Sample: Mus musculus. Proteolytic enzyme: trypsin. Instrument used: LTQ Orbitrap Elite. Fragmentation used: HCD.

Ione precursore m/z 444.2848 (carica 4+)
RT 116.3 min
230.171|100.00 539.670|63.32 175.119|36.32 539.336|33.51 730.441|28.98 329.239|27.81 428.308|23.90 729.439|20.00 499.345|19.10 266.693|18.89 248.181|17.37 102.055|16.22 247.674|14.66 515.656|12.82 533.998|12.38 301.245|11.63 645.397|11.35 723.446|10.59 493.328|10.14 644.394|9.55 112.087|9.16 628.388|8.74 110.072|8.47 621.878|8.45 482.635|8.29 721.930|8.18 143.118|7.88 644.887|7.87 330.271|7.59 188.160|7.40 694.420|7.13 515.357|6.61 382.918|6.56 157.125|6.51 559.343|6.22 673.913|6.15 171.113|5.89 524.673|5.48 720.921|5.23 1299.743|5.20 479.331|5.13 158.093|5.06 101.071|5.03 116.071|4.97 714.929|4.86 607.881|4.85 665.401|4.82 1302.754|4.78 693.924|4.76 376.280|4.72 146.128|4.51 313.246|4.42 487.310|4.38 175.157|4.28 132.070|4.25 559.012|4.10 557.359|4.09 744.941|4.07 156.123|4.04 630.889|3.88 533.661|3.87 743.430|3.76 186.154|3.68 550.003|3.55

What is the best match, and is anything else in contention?
(tmt)-VVAEK(tmt)QEK(tmt)R
ID confidence: secure, 99%

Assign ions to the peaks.
Q immonium 101.07, E immonium 102.06, R-17 immonium 112.09, y1-17 158.09, y1 175.12, cleaved tag 230.17, y2^2 266.69, a1 301.25, b1 329.24, y5^3 382.92, b2 428.31, y8^3 482.64, b5^2 493.33, b3 499.35, y2-17 515.36, b6^2 557.36, b7^2 621.88, b4 628.39, y3-17 644.39, y7-17^2 665.40, y7^2 673.91, y8-17^2 714.93, y8^2 723.45

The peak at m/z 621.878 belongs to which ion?
m/z 621.878 is b7^2: the first 7 residues (VVAEKQE), charge 2+.